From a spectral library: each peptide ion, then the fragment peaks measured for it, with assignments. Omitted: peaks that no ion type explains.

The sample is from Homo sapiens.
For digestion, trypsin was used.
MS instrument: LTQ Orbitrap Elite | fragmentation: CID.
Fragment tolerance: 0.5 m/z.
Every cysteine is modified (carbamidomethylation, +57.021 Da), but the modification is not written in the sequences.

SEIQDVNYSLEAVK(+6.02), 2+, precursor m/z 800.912
565.6 : 11 "y5"
636.6 : 27 "y11^2+"
652.4 : 42 "y6"
653.4 : 12 "y6 13C"
654.3 : 15 "b6-H2O"
672.4 : 32 "b6"
693.0 : 85 "y12^2+"
757.5 : 12 "y13^2+"
769.4 : 21 "b7-NH3"
770.4 : 10 "b7-NH3 13C"
786.4 : 33 "b7"
791.9 : 26 "parent-H2O^2+"
815.5 : 35 "y7"
912.5 : 10 "y8-NH3"
929.6 : 100 "y8"
930.6 : 39 "y8 13C"
949.5 : 16 "b8"
1028.7 : 42 "y9"
1029.8 : 13 "y9 13C"
1143.7 : 58 "y10"
1144.7 : 25 "y10 13C"
1271.8 : 29 "y11"
1272.7 : 16 "y11 13C"
1448.8 : 11 "b13"
1449.9 : 12 "b13 13C"
Assignment confidence: 99%